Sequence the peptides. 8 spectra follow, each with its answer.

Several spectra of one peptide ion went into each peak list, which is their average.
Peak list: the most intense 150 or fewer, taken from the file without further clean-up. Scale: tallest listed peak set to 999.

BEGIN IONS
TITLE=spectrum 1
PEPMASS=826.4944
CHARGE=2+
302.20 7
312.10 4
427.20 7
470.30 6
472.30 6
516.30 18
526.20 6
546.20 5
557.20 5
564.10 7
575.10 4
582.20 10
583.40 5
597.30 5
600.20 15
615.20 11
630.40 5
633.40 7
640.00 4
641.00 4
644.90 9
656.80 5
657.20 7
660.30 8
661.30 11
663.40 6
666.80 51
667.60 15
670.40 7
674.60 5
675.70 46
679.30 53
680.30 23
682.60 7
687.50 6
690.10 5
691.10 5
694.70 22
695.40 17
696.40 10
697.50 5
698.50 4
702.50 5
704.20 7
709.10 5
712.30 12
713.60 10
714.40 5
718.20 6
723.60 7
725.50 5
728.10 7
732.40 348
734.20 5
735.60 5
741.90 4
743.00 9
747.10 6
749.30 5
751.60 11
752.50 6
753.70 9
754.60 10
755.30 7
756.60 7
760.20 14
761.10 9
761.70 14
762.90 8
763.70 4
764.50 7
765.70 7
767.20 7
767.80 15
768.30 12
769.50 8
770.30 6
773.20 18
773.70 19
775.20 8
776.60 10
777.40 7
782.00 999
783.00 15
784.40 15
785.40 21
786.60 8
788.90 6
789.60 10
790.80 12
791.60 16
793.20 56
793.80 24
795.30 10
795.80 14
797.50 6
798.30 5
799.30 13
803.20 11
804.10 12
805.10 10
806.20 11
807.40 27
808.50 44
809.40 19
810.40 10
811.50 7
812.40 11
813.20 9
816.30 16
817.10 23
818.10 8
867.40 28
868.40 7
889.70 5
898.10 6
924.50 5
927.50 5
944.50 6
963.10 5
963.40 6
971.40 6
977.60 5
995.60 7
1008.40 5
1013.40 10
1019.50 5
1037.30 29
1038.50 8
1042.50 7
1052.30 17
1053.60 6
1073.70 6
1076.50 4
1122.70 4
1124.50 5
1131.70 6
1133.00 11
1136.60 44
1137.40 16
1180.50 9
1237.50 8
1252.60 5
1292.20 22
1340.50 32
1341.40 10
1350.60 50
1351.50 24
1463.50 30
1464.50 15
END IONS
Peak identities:
- b14, 1350.60
- b12, 1136.60
- y14, 1340.50
- b15, 1463.50
- b11, 1037.30
- b9, 867.40
- b14 iso1, 1351.50
- y8, 785.40
- b12 iso1, 1137.40
- b15 iso1, 1464.50
- y14 iso1, 1341.40
- y8 iso1, 786.60
- b11 iso1, 1038.50
- b9 iso1, 868.40
Suggested sequence: VLVC[+57.0215]GAGPIGIVTLLVA (prob. 0.90)
Calculated mass: 1650.9743 Da; Source protein: Sorbitol dehydrogenase (Sord, P27867); Residues: 176-192; Residues whose order the peaks leave open: V1-V3, C4-I9, G10-I11, T13-L14, V16-A17

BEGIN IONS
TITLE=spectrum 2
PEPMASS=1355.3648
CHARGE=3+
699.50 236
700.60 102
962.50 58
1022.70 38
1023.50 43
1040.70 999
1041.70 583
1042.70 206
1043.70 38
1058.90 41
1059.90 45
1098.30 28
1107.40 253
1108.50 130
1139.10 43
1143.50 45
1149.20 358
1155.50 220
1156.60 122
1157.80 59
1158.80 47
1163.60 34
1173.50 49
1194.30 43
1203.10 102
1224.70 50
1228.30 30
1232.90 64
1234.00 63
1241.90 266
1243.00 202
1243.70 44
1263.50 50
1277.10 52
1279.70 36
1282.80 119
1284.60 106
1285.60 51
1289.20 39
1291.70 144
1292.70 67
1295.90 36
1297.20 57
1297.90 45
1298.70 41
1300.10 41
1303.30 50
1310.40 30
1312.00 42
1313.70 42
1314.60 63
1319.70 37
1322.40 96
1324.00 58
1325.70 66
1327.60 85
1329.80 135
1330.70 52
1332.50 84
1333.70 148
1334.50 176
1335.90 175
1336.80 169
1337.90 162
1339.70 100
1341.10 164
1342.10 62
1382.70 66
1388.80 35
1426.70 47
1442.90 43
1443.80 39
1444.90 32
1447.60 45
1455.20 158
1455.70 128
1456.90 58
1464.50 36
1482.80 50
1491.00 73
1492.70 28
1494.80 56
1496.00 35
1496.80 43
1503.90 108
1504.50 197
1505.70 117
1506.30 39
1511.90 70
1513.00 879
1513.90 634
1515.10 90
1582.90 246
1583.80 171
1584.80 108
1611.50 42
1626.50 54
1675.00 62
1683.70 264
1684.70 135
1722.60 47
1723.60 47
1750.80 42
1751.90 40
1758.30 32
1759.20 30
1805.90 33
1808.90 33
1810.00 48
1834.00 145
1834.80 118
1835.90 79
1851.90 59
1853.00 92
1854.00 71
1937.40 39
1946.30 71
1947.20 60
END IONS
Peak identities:
- y9, 1040.70
- b26^2+, 1513.00
- y9 iso1, 1041.70
- y23^2+, 1241.90
- b29^2+, 1683.70
- y20^2+, 1107.40
- b12, 1582.90
- y6, 699.50
- b12 iso1, 1583.80
- b25^2+, 1455.20
- b15-18, 1834.00
- b10, 1291.70
- b15-18 iso1, 1834.80
- b26-18^2+, 1503.90
- y6 iso1, 700.60
- y13, 1511.90
- b10 iso1, 1292.70
- b15, 1851.90
- y30^2+, 1722.60
- b14, 1750.80
- b14 iso1, 1751.90
- y9-18, 1022.70
Suggested sequence: TQLYDKQREEYQPATPGLGMFVEVKDPEDKVILAR (prob. 0.90)
Calculated mass: 4063.0725 Da; Source protein: Transmembrane emp24 domain-containing protein 9 (Tmed9, Q5I0E7); Residues: 66-100; Residues whose order the peaks leave open: T1-D5, K6-E10, Y11-Q12, P13-A14, P16-V22, E23-K25, P27-D29, K30-R35

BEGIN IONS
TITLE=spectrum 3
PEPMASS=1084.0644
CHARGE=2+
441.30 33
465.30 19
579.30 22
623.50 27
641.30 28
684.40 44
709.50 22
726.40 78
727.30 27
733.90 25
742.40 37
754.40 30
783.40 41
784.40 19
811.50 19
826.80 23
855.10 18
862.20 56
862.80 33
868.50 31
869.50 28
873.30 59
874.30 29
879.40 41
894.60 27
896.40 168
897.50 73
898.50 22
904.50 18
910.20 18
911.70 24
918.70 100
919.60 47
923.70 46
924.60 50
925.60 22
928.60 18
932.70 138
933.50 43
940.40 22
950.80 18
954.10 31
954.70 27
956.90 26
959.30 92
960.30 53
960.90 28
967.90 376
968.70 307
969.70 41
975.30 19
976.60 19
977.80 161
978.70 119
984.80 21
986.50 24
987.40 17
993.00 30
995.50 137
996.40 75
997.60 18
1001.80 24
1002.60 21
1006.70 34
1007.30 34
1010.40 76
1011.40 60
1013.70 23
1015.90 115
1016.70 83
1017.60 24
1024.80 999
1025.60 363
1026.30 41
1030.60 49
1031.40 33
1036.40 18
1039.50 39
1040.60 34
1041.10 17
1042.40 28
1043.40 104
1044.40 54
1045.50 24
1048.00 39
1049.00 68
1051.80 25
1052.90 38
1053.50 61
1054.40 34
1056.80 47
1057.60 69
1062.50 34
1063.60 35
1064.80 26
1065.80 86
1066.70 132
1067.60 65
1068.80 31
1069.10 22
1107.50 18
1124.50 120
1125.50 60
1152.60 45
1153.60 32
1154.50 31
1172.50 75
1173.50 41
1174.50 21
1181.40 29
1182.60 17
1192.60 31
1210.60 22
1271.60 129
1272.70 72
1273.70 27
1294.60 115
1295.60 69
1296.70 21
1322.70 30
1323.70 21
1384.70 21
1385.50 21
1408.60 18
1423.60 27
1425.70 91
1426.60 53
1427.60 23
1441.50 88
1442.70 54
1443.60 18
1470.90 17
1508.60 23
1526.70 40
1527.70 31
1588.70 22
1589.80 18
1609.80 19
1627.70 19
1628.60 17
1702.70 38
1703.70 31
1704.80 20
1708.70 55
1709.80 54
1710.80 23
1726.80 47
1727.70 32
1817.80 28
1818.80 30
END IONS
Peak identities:
- b19^2+, 1024.80
- b18^2+, 967.90
- b8, 896.40
- y18^2+, 977.80
- b17^2+, 932.70
- b9, 995.50
- y12, 1271.60
- b10, 1124.50
- b12, 1294.60
- y10, 1043.40
- b13, 1425.70
- b6, 726.40
- b9 iso1, 996.40
- y11, 1172.50
- b8 iso1, 897.50
- y12 iso1, 1272.70
- b12 iso1, 1295.60
- b10 iso1, 1125.50
- y8, 873.30
- y10 iso1, 1044.40
- b13 iso1, 1426.60
- b16, 1726.80
- b8-17, 879.40
- b7, 783.40
- y11 iso1, 1173.50
- b14, 1526.70
- y7, 742.40
- y4, 441.30
- b16 iso1, 1727.70
- a8, 868.50
- b14 iso1, 1527.70
- y17 iso1, 1818.80
- y8 iso1, 874.30
- y17, 1817.80
- y6, 641.30
- b6 iso1, 727.30
- y9, 986.50
- b14-18, 1508.60
- b5, 579.30
- y15, 1588.70
- y13, 1384.70
- y13 iso1, 1385.50
- b7 iso1, 784.40
- y15 iso1, 1589.80
- b10-17, 1107.50
- y9 iso1, 987.40
Suggested sequence: VIHDNFGIVEGLMTTVHAIT (prob. 0.99)
Calculated mass: 2166.1143 Da; Source protein: Glyceraldehyde-3-phosphate dehydrogenase (Gapdh, P04797); Residues: 161-180; Residues whose order the peaks leave open: V1-I2, D4-N5, T15-V16

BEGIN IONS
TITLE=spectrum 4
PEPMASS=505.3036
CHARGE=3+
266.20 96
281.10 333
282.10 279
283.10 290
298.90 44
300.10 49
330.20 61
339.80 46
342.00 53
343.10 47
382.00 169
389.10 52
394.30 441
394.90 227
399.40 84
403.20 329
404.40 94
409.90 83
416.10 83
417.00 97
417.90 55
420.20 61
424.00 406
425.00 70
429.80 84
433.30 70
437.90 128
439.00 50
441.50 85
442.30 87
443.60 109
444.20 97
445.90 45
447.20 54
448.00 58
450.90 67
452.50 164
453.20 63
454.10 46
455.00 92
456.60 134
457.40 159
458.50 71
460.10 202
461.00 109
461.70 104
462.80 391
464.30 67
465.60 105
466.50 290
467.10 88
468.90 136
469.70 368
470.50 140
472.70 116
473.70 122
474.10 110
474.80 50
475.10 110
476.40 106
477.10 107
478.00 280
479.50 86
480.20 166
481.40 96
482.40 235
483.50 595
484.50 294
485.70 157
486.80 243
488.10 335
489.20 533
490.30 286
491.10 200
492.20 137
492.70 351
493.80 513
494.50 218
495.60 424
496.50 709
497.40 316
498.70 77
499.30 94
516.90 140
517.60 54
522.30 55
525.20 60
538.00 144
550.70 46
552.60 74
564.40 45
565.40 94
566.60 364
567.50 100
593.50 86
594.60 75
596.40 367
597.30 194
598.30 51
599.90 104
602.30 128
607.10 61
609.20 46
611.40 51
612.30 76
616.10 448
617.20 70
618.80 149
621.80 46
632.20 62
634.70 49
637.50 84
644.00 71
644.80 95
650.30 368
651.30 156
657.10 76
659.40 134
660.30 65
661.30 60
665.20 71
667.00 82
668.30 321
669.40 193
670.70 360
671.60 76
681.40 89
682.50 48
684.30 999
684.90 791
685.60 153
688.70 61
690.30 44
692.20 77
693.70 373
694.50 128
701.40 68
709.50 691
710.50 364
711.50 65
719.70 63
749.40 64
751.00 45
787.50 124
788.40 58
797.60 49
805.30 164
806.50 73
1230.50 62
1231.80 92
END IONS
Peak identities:
- b13^2+, 684.30
- b7, 709.50
- b5, 483.50
- b12^2+, 616.10
- b8^2+, 424.00
- b6, 596.40
- b7 iso1, 710.50
- b11^2+, 566.60
- y7^2+, 403.20
- y6, 668.30
- y4, 482.40
- y8^2+, 460.10
- y7, 805.30
- b9^2+, 452.50
- y2-18, 266.20
- y5, 611.40
Suggested sequence: RGGLVLIHGEVVHK (prob. 0.99)
Calculated mass: 1512.8889 Da; Source protein: Phytanoyl-CoA dioxygenase domain-containing protein 1 (Phyhd1, Q5BJP9); Residues: 234-247; Residues whose order the peaks leave open: R1-V5

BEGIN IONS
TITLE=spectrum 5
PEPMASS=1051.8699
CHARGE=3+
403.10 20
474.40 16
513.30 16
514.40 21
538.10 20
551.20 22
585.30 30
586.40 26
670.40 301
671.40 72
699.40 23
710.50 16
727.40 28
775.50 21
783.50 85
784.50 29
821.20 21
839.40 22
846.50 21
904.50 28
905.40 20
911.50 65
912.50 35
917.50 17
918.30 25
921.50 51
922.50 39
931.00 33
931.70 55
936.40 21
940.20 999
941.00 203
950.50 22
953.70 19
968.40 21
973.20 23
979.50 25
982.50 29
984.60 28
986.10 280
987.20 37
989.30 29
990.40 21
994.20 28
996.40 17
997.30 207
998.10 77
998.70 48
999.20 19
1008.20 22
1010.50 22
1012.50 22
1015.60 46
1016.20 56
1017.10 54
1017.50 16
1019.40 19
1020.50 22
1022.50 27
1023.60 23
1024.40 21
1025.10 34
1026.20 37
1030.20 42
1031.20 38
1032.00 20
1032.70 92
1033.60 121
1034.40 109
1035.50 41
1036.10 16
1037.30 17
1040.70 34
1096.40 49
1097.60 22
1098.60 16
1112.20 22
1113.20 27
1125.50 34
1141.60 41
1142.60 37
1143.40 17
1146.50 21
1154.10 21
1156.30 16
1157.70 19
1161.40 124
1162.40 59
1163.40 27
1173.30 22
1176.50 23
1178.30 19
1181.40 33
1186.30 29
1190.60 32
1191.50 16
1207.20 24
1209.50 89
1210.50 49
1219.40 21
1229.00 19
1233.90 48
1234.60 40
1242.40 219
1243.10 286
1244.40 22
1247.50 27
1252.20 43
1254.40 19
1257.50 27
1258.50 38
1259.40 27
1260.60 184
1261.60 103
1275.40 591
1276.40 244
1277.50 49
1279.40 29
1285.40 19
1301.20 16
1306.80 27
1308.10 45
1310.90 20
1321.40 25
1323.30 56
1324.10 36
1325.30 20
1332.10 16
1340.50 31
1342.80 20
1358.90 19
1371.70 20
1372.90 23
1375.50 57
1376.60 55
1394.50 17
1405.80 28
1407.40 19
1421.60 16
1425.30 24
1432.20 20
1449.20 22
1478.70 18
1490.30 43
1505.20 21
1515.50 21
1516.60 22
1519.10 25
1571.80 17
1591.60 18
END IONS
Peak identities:
- y17^2+, 940.20
- b12, 1275.40
- y6, 670.40
- b23^2+, 1243.10
- b12 iso1, 1276.40
- y18^2+, 997.30
- b11, 1161.40
- b9, 1033.60
- y19^2+, 1032.70
- y7, 783.50
- y8, 911.50
- b11 iso1, 1162.40
- y10, 1141.60
- y10 iso1, 1142.60
- y8 iso1, 912.50
- y9, 1040.70
- y7 iso1, 784.50
- b8, 904.50
- b7, 775.50
- b8 iso1, 905.40
Suggested sequence: VLQYGDVEEGANPPTLESLTEQLPVADIR (prob. 0.90)
Calculated mass: 3152.5877 Da; Source protein: Engulfment and cell motility protein 3 (Elmo3, Q499U2); Residues: 572-600; Residues whose order the peaks leave open: V1-V7, P13-L19, P24-R29

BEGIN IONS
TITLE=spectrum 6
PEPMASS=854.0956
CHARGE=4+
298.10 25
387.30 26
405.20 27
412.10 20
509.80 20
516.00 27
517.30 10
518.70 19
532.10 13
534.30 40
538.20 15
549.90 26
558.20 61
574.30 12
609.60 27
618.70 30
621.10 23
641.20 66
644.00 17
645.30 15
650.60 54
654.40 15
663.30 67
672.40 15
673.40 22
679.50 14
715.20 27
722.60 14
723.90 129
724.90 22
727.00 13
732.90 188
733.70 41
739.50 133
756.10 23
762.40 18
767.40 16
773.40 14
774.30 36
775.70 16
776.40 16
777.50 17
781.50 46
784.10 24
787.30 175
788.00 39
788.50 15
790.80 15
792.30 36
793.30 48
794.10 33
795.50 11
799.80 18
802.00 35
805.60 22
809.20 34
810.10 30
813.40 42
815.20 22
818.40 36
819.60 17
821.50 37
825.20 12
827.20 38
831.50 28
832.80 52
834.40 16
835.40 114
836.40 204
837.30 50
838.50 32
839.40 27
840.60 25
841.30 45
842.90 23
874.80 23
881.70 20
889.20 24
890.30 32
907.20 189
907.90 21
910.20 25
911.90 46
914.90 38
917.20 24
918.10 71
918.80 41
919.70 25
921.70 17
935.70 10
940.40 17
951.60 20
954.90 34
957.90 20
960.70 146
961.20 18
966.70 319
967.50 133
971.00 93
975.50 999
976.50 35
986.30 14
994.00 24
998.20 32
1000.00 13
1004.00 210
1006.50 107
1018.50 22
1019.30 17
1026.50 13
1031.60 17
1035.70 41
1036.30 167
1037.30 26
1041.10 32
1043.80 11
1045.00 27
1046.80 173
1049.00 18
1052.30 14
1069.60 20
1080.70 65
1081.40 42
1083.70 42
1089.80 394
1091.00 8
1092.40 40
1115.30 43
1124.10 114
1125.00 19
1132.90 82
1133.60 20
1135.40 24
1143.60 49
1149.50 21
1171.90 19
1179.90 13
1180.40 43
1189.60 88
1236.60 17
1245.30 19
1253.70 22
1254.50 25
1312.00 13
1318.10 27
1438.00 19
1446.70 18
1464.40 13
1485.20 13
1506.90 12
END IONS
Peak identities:
- b17^2+, 975.50
- b19^2+ or b28^3+, 1089.80
- b17-18^2+ or b17-17^2+, 966.70
- b26^3+, 1004.00
- b22^3+, 836.40
- y7, 907.20
- y12^2+, 732.90
- b27^3+ or y27-18^3+, 1046.80
- y8, 1036.30
- b25^3+, 960.70
- y19^3+, 739.50
- b20-18^2+, 1124.10
- b21^2+, 1189.60
- b20^2+, 1132.90
- y5, 663.30
- b16^2+, 918.80
- y4, 534.30
- y16^2+, 914.90
- y6, 792.30
- y3, 405.20
- y8 iso1, 1037.30
- y9, 1149.50
Suggested sequence: QEAHSEEEEEEEEGHGLPMSLEDEEEEEK (prob. 0.99)
Calculated mass: 3412.3532 Da; Residues whose order the peaks leave open: Q1-E10, G14-G16, P18-S20, E27-K29

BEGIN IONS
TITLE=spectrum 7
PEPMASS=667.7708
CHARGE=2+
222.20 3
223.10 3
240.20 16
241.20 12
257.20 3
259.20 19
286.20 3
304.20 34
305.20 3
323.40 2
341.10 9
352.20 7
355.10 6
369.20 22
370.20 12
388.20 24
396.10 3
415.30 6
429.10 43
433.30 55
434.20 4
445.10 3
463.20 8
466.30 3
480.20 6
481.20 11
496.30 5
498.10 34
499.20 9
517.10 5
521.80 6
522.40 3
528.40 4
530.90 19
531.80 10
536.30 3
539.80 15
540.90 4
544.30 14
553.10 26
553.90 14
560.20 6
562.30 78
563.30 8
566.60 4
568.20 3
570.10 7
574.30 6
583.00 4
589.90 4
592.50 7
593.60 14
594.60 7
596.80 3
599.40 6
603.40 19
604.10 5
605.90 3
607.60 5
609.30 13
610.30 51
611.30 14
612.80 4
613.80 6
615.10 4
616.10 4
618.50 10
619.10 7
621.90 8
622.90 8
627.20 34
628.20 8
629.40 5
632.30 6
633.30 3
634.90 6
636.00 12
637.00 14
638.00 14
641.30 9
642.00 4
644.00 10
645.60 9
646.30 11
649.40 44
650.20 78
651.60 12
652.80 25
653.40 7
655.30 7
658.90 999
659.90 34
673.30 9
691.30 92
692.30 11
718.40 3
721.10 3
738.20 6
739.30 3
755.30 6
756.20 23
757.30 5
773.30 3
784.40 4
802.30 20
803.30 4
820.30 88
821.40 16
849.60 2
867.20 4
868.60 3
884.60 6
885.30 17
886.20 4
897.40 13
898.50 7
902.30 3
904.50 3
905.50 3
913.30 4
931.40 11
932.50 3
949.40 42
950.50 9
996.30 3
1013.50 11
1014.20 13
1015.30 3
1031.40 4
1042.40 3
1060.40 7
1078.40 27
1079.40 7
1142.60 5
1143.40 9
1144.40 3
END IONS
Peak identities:
- precursor-18^2+, 658.90
- y5, 691.30
- y6, 820.30
- y4, 562.30
- y3, 433.30
- y7, 949.40
- b4-17, 498.10
- y2, 304.20
- b5-17, 627.20
- y8, 1078.40
- b6-17, 756.20
- b3-17, 369.20
- y6-18, 802.30
- y6 iso1, 821.40
- y5 iso1, 692.30
- b4-17 iso1, 499.20
- y7 iso1, 950.50
- y4 iso1, 563.30
- b5-17 iso1, 628.20
- y8 iso1, 1079.40
- b6-17 iso1, 757.30
- y6-18 iso1, 803.30
- y3 iso1, 434.20
Suggested sequence: QQEEEEEEER (prob. 0.99)
Calculated mass: 1333.5270 Da; Source protein: Chromogranin-A (Chga, P10354); Residues: 342-351; Residues whose order the peaks leave open: E9-R10

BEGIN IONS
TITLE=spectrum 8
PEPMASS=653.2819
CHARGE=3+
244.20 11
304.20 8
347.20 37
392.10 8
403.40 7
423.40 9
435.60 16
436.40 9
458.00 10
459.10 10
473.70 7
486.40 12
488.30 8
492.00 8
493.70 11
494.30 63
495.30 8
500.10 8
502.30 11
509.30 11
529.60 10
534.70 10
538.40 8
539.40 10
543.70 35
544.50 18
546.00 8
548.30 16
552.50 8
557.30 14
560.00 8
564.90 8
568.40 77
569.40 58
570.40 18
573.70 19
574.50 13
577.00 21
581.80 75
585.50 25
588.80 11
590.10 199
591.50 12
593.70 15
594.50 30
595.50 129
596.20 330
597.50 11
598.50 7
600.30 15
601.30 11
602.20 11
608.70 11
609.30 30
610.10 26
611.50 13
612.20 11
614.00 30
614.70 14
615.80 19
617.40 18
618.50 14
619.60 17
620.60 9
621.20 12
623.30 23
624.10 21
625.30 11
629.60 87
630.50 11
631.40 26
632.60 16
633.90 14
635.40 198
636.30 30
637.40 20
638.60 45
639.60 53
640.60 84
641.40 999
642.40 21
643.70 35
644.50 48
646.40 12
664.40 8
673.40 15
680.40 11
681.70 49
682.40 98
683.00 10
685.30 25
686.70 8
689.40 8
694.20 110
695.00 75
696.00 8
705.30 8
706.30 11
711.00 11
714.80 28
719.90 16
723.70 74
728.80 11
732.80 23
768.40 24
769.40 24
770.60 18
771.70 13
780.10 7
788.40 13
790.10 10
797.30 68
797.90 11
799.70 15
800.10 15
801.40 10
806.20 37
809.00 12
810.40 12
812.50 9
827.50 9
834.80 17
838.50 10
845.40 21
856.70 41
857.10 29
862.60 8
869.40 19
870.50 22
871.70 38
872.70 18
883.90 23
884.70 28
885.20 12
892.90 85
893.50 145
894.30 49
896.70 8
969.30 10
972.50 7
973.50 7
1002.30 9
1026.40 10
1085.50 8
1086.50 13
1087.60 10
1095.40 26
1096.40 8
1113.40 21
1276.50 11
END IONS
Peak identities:
- y11^2+, 596.20
- y5, 595.50
- y6, 682.40
- y4, 494.30
- y3, 347.20
- b13^2+, 732.80
- b10, 1113.40
- y7, 845.40
- y4 iso1, 495.30
Suggested sequence: Q[-17.0265]LNYQHSDGSYSTFGDR (prob. 0.99)
Calculated mass: 1956.8238 Da; Source protein: Alpha-1-macroglobulin (A1m, Q63041); Residues: 1029-1045; Residues whose order the peaks leave open: Q1-H6, S7-S10, G15-R17

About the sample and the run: Sample source (organism): Rattus norvegicus. The technique used to fragment the peptides was CID. The fragment scans are low resolution (about ±0.5 m/z).